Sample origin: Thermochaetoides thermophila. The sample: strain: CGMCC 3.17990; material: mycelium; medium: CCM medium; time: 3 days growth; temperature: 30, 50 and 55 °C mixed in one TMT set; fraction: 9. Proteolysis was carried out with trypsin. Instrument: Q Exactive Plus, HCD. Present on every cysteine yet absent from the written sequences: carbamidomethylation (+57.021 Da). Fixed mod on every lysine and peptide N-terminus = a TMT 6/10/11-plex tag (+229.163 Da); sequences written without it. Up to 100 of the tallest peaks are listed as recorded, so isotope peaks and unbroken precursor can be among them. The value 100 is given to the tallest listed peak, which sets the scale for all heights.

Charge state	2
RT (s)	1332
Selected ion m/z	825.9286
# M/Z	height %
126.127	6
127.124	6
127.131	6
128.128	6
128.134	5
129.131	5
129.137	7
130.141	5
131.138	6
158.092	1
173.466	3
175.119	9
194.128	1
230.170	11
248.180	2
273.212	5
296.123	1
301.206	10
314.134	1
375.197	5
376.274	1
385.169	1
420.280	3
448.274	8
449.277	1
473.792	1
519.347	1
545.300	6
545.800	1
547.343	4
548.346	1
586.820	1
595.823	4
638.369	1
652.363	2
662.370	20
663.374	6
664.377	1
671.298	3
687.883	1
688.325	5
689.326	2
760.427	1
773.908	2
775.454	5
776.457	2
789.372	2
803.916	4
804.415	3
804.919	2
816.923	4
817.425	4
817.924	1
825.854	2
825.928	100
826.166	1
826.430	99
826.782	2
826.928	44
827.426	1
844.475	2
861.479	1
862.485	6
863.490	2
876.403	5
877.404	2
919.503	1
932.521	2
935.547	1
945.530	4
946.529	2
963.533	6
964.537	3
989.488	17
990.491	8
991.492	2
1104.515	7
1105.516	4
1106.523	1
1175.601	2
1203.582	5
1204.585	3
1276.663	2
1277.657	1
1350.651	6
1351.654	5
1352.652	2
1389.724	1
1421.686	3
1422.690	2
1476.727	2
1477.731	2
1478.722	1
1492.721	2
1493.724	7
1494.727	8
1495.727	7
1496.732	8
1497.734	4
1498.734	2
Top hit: AFVDLSTPSEAER
ID confidence: high, 99%
Elemental formula: C69[13C]4H116N17[15N]O25 | Calculated monoisotopic mass: 1649.8464 Da | Mass error: -2.2 ppm | Organism: Chaetomium thermophilum | Measured neutral mass: 1649.843 Da | Cleavage: one end was not made by the enzyme
Explained peaks: y1 = 175.119, y3 = 375.197, y6 = 688.325, y7 = 789.372, y8 = 876.403, y9 = 989.488, y10 = 1104.515, y11 = 1203.582, y12 = 1350.651, b1 = 301.206, b2 = 448.274, b3 = 547.343, b4 = 662.370, b5 = 775.454, b6 = 862.485, b7 = 963.533, b10 = 1276.663, b12 = 1476.727, y1-NH3 = 158.092, y6-NH3 = 671.298, b6-H2O = 844.475, b7-H2O = 945.530, a1 = 273.212, a2 = 420.280, a3 = 519.347, precursor-H2O(2+) = 816.923, precursor(2+) = 825.928, internal PSE-H2O = 296.123, internal PSE = 314.134, internal PSEA = 385.169, intact tag = 230.170, tag reporter = 126.127, tag reporter = 127.124, tag reporter = 127.131, tag reporter = 128.128, tag reporter = 128.134, tag reporter = 129.131, tag reporter = 129.137, tag reporter = 130.141, tag reporter = 131.138, b2 M+1 = 449.277, b3 M+1 = 548.346, b4 M+1 = 663.374, b4 M+2 = 664.377, y6 M+1 = 689.326, b5 M+1 = 776.457, precursor-H2O(2+) M+1 = 817.425, precursor-H2O(2+) M+2 = 817.924, precursor(2+) M+1 = 826.430, precursor(2+) M+2 = 826.928, precursor(2+) M+3 = 827.426, b6 M+1 = 863.490, y8 M+1 = 877.404, b7-H2O M+1 = 946.529, b7 M+1 = 964.537, y9 M+1 = 990.491, y9 M+2 = 991.492, y10 M+1 = 1105.516, y10 M+2 = 1106.523, y11 M+1 = 1204.585, b10 M+1 = 1277.657, y12 M+1 = 1351.654, y12 M+2 = 1352.652, b12 M+1 = 1477.731, b12 M+2 = 1478.722